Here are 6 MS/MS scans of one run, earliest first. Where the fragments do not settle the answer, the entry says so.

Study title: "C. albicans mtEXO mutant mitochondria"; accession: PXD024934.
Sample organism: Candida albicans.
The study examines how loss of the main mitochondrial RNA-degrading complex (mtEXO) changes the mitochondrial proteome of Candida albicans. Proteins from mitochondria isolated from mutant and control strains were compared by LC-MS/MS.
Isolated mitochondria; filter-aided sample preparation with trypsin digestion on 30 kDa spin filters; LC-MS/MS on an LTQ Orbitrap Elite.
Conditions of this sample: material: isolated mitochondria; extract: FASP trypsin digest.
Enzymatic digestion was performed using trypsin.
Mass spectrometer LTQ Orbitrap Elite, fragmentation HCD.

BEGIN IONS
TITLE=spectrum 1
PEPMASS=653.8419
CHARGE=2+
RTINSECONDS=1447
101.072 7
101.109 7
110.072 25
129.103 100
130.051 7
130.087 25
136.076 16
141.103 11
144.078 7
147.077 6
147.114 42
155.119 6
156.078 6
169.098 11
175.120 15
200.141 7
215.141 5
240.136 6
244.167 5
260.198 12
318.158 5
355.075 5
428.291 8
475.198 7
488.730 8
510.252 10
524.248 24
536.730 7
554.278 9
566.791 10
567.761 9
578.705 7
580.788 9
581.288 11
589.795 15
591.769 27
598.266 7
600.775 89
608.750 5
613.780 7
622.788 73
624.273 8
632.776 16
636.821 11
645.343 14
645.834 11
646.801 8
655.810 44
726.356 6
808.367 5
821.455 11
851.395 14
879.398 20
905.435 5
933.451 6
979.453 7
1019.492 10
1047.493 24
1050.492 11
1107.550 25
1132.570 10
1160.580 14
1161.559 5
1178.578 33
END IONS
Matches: {"KAGGGDSAAAAPAIK with a sodium ion in place of a proton (+21.982 Da) (unlocalised)": 0.90}
Assigned peaks: 129.103 y1-H2O, 147.114 y1, 1178.578 y14, 130.087 y1-NH3, 1107.550 y13, 1047.493 b13, 524.248 b13(2+), 879.398 b11, 589.795 y14(2+), 1160.580 b14, 260.198 y2, 581.288 y14-NH3(2+), 1019.492 a13, 580.788 b14(2+), 554.278 y13(2+), 488.730 b12(2+), 428.291 y4, 101.109 a1, 200.141 b2, 240.136 b3-NH3, 808.367 b10, 1161.559 y14-NH3

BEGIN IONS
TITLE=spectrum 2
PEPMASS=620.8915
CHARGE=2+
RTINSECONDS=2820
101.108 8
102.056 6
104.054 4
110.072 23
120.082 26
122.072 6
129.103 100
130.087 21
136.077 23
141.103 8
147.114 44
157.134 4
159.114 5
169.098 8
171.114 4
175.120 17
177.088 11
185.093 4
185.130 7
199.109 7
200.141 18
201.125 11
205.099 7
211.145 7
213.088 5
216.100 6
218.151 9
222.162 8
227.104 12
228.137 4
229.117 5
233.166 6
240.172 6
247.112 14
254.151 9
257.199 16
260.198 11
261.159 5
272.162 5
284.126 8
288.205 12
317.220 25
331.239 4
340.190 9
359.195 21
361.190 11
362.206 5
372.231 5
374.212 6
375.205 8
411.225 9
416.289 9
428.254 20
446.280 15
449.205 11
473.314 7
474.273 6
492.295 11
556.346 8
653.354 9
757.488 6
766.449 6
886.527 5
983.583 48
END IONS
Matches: {"KKPELALELAK with an M+1 precursor": 0.99}
Assigned peaks: 129.103 y1-H2O, 983.583 y9, 147.114 y1, 130.087 y1-NH3, 200.141 y2-H2O, 257.199 b2, 492.295 y9(2+), 201.125 y2-NH3, 653.354 int(PELALE), 218.151 y2, 411.225 int(PELA), 340.190 int(PEL), 101.108 a1, 556.346 y10(2+), 102.056 immonium E, 757.488 y7, 240.172 b2-NH3, 886.527 y8, 331.239 y3

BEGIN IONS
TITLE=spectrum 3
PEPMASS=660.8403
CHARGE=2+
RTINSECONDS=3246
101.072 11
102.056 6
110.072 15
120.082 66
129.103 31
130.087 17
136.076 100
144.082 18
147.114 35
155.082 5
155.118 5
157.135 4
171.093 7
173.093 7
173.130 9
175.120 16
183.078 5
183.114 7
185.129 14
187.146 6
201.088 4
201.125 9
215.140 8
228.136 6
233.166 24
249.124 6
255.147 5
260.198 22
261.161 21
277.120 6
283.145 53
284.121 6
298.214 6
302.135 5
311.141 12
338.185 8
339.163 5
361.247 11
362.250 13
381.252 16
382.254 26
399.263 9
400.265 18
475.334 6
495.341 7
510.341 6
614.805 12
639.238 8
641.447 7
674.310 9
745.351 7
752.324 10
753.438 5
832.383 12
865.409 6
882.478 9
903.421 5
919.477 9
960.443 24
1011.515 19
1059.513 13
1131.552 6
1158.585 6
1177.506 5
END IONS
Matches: {"EATVETDNSILK with an M+1 precursor": 0.80}
Assigned peaks: 147.114 y1, 129.103 y1-H2O, 260.198 y2, 130.087 y1-NH3, 919.477 y8, 173.093 a2, 102.056 a1, 302.135 b3, 183.078 b2-H2O, 201.088 b2

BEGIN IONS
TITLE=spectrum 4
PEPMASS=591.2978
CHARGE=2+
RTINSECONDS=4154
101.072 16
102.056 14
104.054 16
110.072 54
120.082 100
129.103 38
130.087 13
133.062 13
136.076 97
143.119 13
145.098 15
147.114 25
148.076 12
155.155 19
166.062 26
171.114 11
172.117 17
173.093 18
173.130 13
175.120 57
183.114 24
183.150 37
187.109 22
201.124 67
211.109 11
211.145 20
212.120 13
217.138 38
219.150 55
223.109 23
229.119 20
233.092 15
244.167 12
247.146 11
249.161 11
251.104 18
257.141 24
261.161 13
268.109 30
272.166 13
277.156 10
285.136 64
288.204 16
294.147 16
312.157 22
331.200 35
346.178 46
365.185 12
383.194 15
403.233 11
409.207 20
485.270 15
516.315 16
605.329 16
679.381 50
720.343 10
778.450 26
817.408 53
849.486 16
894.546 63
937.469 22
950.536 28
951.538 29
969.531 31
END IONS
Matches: {"YSLPDESTLR with an M+1 precursor": 0.99}
Assigned peaks: 136.076 immonium Y, 175.120 y1, 817.408 y7, 346.178 b3-H2O, 223.109 a2, 409.207 y7(2+), 251.104 b2, 288.204 y2, 605.329 y5, 233.092 b2-H2O, 102.056 immonium E

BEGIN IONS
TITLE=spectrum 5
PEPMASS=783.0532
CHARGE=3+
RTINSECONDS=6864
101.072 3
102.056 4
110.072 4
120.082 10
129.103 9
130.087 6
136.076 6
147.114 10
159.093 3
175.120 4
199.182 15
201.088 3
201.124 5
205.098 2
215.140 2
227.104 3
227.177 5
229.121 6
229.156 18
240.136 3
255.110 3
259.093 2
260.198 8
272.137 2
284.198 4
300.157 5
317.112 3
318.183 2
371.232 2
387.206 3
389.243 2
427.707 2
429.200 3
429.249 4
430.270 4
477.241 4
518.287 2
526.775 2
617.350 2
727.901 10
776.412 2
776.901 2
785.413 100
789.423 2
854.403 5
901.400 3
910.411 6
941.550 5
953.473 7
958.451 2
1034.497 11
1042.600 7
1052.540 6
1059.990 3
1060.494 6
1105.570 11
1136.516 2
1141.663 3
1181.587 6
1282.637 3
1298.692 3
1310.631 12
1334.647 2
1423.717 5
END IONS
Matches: {"LIGFLSNWENHPNYEVQER with an M+2 precursor": 0.55}
Assigned peaks: 199.182 a2, 1034.497 y8, 120.082 immonium F, 136.076 immonium Y, 1060.494 y17(2+) isotope, 227.177 b2, 175.120 y1, 110.072 immonium H, 102.056 immonium E, 284.198 b3, 1059.990 y17(2+), 901.400 y14(2+), 101.072 immonium Q, 159.093 immonium W

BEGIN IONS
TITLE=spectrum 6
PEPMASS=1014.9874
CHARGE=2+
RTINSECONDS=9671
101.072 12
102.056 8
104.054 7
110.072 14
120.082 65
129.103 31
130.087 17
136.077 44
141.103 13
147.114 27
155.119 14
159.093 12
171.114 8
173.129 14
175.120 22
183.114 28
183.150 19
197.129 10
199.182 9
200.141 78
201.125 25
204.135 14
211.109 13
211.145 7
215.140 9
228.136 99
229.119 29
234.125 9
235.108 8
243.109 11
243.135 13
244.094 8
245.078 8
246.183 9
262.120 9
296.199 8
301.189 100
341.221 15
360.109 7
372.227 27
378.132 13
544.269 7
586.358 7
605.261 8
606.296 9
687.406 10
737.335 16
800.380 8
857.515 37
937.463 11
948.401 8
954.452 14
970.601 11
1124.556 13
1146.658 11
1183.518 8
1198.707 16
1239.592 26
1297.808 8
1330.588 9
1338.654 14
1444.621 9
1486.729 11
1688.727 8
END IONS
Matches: {"NIINQDFMNSLMNDMVK with an M+2 precursor": 0.60, "NIINQDFMN(deam)SLMNDMVK with an M+1 precursor": 0.35}
Assigned peaks under the best match: 228.136 b2, 200.141 a2, 120.082 immonium F, 129.103 y1-H2O, 147.114 y1, 130.087 y1-NH3, 737.335 y6, 341.221 b3, 211.109 b2-NH3, 101.072 immonium Q, 937.463 y8, 1444.621 y12, 246.183 y2, 606.296 y5, 104.054 immonium M